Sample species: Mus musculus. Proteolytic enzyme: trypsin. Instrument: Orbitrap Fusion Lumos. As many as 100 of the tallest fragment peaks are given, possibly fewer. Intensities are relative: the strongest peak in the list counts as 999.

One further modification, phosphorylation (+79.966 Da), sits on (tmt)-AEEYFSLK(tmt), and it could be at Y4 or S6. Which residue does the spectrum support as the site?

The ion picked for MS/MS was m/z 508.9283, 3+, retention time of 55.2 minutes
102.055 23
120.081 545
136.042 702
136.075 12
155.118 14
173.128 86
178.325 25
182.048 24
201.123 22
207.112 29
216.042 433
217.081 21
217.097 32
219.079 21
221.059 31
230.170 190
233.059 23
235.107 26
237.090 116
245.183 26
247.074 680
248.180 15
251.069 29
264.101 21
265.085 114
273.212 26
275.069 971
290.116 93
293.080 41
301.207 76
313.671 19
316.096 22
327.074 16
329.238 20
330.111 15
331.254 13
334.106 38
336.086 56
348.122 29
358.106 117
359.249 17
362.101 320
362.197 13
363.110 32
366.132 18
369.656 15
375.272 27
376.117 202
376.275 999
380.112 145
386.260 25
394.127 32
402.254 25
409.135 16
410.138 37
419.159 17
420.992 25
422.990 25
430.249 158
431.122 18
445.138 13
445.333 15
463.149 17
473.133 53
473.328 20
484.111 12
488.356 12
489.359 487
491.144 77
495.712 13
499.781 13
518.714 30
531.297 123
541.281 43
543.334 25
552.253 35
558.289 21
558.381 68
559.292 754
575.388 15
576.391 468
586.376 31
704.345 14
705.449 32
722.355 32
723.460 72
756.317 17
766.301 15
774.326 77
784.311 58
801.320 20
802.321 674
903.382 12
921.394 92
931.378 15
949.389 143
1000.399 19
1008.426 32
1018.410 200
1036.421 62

The modification is assigned to Y4: (tmt)-AEEY(ph)FSLK(tmt). Ion(s) y3 at 576.391, b4 at 802.321 and b5 at 949.389: match for Y4, no match for S6.

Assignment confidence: confident
Annotation:
| m/z | ion |
|---|---|
| 376.275 | y1 |
| 559.292 | b3 |
| 802.321 | b4 |
| 120.081 | imm F |
| 489.359 | y2 |
| 576.391 | y3 |
| 216.042 | imm Y(ph) |
| 1018.410 | b6-H2O |
| 230.170 | cleaved tag |
| 430.249 | b2 |
| 949.389 | b5 |
| 531.297 | a3 |
| 921.394 | a5 |
| 173.128 | internal SL-CO |
| 774.326 | a4 |
| 301.207 | b1 |
| 723.460 | y4 |
| 558.381 | y3-H2O |
| 1036.421 | b6 |
| 784.311 | b4-H2O |
| 541.281 | b3-H2O |
| 1008.426 | a6 |
| 705.449 | y4-H2O |
| 217.097 | internal FS-H2O |
| 207.112 | internal FS-CO |
| 273.212 | a1 |
| 245.183 | y2(2+) |
| 235.107 | internal FS |
| 402.254 | a2 |
| 102.055 | imm E |
| 201.123 | internal SL |
| 359.249 | y1-NH3 |
| 931.378 | b5-H2O |
| 136.075 | imm Y |